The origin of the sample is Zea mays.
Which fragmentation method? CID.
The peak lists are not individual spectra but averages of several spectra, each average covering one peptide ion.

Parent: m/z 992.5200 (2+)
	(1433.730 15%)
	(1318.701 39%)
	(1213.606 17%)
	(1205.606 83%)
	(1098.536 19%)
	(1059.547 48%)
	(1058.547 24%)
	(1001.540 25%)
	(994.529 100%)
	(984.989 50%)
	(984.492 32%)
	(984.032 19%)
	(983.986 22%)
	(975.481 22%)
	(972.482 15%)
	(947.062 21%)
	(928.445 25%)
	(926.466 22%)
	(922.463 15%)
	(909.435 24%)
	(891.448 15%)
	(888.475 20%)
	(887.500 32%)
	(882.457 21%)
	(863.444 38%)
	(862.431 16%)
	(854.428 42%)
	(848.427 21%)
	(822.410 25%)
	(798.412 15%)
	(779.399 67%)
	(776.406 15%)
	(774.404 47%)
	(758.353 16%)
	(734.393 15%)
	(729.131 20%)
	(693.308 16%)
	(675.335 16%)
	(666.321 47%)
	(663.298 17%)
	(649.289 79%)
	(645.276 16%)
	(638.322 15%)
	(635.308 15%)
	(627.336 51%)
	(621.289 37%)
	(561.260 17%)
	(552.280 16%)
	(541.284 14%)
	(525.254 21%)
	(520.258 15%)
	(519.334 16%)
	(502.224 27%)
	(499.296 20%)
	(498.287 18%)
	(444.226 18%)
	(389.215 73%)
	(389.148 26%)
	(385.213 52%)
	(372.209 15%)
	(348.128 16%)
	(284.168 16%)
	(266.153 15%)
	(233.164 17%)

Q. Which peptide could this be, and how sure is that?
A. FLQYNIFGNLFEITHK
Certainty: high
Not ruled out: nothing close

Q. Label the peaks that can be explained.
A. 233.164: a2 | 284.168: y2 | 385.213: y3 | 389.215: b3 | 498.287: y4 | 552.280: b4 | 627.336: y5 | 638.322: a5 | 649.289: b5-17 | 666.321: b5 | 774.404: y6 | 779.399: b6 | 798.412: y13^2+ | 862.431: y14^2+ | 887.500: y7 | 909.435: b7-17 | 926.466: b7 | 983.986: precursor-17^2+ | 984.492: y8-17 | 1001.540: y8 | 1058.547: y9 | 1205.606: y10 | 1318.701: y11

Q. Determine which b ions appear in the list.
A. b3, b4, b5, b6 and b7.

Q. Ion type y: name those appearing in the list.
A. y2, y3, y4, y5, y6, y7, y8, y9, y10, y11, y13 and y14.

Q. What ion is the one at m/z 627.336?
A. m/z: 627.336 | Ion: y5 | Description: the last 5 residues (EITHK), charge 1+